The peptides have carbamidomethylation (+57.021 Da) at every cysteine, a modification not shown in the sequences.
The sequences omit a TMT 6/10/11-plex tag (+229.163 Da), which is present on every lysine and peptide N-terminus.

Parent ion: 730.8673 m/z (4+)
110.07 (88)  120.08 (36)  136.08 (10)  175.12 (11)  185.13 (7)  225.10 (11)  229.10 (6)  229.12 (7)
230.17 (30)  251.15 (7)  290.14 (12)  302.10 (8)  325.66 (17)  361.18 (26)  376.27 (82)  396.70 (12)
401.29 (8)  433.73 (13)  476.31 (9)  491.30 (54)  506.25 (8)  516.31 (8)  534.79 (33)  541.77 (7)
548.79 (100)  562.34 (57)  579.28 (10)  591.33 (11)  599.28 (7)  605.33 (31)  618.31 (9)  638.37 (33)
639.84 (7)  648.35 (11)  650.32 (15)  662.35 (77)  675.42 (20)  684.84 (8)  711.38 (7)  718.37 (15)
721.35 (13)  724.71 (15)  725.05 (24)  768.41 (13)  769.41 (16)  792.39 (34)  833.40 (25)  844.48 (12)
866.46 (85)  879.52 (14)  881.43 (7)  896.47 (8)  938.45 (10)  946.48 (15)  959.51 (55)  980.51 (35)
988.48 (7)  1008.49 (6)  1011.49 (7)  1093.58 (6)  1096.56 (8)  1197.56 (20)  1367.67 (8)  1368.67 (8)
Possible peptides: {"AMM[Oxidation]AAALADGESHLFNVLDSDDLIR": "55%", "AM[Oxidation]MAAALADGESHLFNVLDSDDLIR": "40%"}
Localization is not certain.
Protein match: 3-phosphoshikimate 1-carboxyvinyltransferase (aroA, A0ABX6NGV2)
Peak labels for the leading candidate:
110.07 (88)(immonium H)  120.08 (36)(immonium F)  136.08 (10)(unknown)  175.12 (11)(y1)  185.13 (7)(unknown)  225.10 (11)(unknown)  229.10 (6)(unknown)  229.12 (7)(unknown)
230.17 (30)(intact tag)  251.15 (7)(unknown)  290.14 (12)(unknown)  302.10 (8)(internal-DGE)  325.66 (17)(unknown)  361.18 (26)(unknown)  376.27 (82)(unknown)  396.70 (12)(unknown)
401.29 (8)(y3)  433.73 (13)(unknown)  476.31 (9)(unknown)  491.30 (54)(unknown)  506.25 (8)(unknown)  516.31 (8)(y4)  534.79 (33)(unknown)  541.77 (7)(unknown)
548.79 (100)(unknown)  562.34 (57)(unknown)  579.28 (10)(b3)  591.33 (11)(unknown)  599.28 (7)(unknown)  605.33 (31)(unknown)  618.31 (9)(unknown)  638.37 (33)(unknown)
639.84 (7)(unknown)  648.35 (11)(unknown)  650.32 (15)(b4)  662.35 (77)(unknown)  675.42 (20)(unknown)  684.84 (8)(unknown)  711.38 (7)(unknown)  718.37 (15)(y6)
721.35 (13)(b5)  724.71 (15)(unknown)  725.05 (24)(unknown)  768.41 (13)(unknown)  769.41 (16)(unknown)  792.39 (34)(b6)  833.40 (25)(y7)  844.48 (12)(unknown)
866.46 (85)(unknown)  879.52 (14)(unknown)  881.43 (7)(b15^2)  896.47 (8)(unknown)  938.45 (10)(b16^2)  946.48 (15)(y8)  959.51 (55)(unknown)  980.51 (35)(unknown)
988.48 (7)(unknown)  1008.49 (6)(y18^2)  1011.49 (7)(unknown)  1093.58 (6)(unknown)  1096.56 (8)(unknown)  1197.56 (20)(unknown)  1367.67 (8)(unknown)  1368.67 (8)(unknown)
Looks chimeric with: VFYEQDADLGFLADK [z=3] - y1 (376.27), b2 (476.31), y2 (491.30), y3 (562.34), y4 (675.42), b4 (768.41), y6 (879.52), b5 (896.47), b6 (1011.49), b8 (1197.56), b10 (1367.67)

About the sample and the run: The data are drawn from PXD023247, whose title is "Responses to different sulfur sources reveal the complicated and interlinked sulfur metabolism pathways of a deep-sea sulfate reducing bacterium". organism=Oceanidesulfovibrio marinus. Conditions of this sample: run type: fraction series; strain: CS1; material: cells. Digestion of the proteins employed trypsin. The fragmentation method was HCD, and the measurements were made on Q Exactive Plus.